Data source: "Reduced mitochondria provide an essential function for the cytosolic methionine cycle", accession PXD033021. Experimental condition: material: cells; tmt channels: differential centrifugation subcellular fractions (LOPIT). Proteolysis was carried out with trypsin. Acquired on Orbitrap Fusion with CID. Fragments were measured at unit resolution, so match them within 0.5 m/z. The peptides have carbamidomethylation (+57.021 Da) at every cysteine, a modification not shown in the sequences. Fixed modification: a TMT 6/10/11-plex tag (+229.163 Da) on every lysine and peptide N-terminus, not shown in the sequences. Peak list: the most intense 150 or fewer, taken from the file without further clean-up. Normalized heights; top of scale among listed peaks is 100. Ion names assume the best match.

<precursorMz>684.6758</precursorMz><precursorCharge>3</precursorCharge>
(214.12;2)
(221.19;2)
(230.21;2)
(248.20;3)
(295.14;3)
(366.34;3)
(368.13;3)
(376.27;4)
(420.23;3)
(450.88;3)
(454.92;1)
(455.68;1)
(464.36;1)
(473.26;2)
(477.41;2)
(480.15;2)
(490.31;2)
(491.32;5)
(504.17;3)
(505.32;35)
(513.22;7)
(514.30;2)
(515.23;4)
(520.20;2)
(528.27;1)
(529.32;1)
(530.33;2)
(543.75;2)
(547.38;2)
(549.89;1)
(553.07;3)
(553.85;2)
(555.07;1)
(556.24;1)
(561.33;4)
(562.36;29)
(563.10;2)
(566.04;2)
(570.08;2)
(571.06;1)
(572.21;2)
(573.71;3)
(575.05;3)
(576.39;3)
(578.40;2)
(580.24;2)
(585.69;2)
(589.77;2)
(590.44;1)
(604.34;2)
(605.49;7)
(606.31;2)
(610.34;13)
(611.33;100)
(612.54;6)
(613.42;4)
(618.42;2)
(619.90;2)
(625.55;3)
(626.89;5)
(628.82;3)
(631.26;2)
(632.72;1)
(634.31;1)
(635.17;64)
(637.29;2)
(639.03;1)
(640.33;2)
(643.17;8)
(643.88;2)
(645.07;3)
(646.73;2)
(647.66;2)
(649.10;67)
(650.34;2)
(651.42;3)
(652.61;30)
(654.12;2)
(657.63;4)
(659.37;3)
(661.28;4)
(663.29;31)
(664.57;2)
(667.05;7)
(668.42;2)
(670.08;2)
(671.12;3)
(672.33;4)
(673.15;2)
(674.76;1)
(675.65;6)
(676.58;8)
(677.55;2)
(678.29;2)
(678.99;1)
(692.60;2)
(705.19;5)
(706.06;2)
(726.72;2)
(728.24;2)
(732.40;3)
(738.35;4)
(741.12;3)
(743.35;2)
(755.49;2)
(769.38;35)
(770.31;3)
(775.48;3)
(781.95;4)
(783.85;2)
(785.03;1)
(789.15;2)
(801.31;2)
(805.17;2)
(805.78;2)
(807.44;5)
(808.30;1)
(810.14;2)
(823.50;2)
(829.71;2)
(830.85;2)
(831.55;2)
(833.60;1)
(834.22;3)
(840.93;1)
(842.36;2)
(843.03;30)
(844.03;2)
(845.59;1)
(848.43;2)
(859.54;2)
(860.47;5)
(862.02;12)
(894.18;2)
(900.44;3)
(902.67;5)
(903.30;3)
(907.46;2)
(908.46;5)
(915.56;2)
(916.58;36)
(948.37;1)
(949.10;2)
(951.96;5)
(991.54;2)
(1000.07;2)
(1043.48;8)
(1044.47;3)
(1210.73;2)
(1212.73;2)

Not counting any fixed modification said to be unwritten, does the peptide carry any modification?
Yes, it carries oxidation on M12.

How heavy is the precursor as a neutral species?
2051.006 Da, from (m/z − 1.00728) × 3.

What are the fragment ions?
* 221.19 = y2 +AM
* 368.13 = y3 +M[Oxidation]
* 515.23 = y4 +F
* 643.17 = y5 +Q
* 1043.48 = y9
* 505.32 = b5^2
* 611.33 = b7^2 +PD
* 676.58 = b8^2 +M
* 769.38 = b10^2 +GQ
* 843.03 = b11^2 +F
* 562.36 = b11^3
* 916.58 = b12^2 +M[Oxidation]
* 635.17 = b13^3 +A
* 1044.47 = y9+i

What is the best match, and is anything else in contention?
1. HKDAVPDMGQFM[Oxidation]AM [0.98]